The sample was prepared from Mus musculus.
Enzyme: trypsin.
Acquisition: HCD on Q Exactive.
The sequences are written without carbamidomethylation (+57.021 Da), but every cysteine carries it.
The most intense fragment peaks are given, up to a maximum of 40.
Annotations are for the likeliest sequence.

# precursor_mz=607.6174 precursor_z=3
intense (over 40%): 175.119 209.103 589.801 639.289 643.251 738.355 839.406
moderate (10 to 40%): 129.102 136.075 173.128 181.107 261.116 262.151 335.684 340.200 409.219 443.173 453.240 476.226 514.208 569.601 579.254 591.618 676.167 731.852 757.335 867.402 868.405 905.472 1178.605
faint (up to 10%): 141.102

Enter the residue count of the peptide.
It contains 14 residues.

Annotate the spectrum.
175.119 [y1], 476.226 [y3], 639.289 [y4], 738.355 [y5], 839.406 [y6], 1178.605 [y8], 589.801 [y8^2], 209.103 [b2], 443.173 [b4], 514.208 [b5], 643.251 [b6], 579.254 [b6-CH4SO], 181.107 [a2], 340.200 [PK(gg) internal], 136.075 [Imm-Y]

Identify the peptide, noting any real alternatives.
HASM(ox)AEPK(gg)TVYWDR (prob. 99%)

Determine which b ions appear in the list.
b2, b4, b5 and b6.

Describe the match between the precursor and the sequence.
From the calculated m/z, 607.6177, an error of -0.4 ppm follows.

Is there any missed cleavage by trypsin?
No site was missed.

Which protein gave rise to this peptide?
Beta-2-microglobulin (B2m, P01887), residues 104 to 117.